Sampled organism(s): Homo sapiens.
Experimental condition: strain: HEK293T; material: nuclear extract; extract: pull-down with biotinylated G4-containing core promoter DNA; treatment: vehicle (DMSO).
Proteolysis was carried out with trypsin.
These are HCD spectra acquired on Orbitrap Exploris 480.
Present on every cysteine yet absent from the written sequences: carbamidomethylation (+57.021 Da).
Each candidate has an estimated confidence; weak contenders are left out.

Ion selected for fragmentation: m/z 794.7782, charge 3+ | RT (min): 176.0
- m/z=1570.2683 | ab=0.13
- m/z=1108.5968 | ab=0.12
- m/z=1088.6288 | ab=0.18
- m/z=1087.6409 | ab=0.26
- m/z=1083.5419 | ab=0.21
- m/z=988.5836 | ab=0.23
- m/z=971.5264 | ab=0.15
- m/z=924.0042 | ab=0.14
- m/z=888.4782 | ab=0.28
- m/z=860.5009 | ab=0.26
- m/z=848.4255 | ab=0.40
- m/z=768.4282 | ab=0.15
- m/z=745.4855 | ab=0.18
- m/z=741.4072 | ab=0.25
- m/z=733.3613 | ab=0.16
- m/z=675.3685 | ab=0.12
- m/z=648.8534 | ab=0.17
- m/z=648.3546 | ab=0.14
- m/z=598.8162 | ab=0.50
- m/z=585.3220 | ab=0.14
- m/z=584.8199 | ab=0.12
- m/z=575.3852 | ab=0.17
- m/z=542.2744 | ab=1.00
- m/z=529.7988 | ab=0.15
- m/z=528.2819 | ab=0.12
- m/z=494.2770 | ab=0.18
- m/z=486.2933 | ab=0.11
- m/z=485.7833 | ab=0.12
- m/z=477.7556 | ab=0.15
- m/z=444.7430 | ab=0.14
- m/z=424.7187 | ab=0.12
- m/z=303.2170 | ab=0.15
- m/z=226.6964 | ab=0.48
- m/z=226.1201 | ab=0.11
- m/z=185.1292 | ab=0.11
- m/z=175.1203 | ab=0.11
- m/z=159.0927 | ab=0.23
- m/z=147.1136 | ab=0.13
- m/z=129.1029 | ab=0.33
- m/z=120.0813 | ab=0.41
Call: KQLNHFWEIVVQDGITLITK
ID confidence: near certain, 99%
Mods: none; Chemical formula: C111H176N28O30; Mass error: +0.9 ppm; Explained intensity: 57%; Bonds covered: 10 of 19; From protein: X-ray repair cross-complementing protein 5 (XRCC5, P13010); Residues: 669-688; Order not fixed by the main ion series: K1-F6, G14-I15, T16-T19
Identified fragments: F immonium = 120.08 | y1-H2O = 129.10 | y1 = 147.11 | W immonium = 159.09 | b7^2 = 477.76 | y9-H2O^2 = 485.78 | int(WEIV) = 528.28 | b8^2 = 542.27 | y5 = 575.39 | b9^2 = 598.82 | b10^2 = 648.35 | b10^2 isotope = 648.85 | y7 = 745.49 | b6 = 768.43 | y8 = 860.50 | y9-NH3 = 971.53 | y9 = 988.58 | b8 = 1083.54 | y10 = 1087.64